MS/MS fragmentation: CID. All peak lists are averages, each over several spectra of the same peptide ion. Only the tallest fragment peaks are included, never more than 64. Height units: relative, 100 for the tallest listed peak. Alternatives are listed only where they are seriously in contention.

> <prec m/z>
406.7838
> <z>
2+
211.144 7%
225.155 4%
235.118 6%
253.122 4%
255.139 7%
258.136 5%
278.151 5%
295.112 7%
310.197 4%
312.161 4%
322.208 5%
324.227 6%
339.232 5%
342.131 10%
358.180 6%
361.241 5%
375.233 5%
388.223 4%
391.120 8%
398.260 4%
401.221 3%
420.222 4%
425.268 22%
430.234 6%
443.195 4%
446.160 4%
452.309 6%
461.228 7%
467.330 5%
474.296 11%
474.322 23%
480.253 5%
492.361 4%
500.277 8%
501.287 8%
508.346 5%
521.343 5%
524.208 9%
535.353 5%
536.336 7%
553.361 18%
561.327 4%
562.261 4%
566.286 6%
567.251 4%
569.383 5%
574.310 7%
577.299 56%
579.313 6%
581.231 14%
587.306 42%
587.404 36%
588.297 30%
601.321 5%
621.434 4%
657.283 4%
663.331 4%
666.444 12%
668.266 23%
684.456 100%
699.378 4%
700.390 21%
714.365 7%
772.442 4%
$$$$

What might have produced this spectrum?
KPLLTIK
Conf.: 99%

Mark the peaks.
b(3)-NH3	322.208
internal PLL	324.227
b(3)	339.232
y(3)	361.241
p-NH3++	398.260
internal PLLT	425.268
y(4)	474.322
b(5)-H2O	535.353
b(5)-NH3	536.336
b(5)	553.361
y(5)	587.404
b(6)	666.444
y(6)	684.456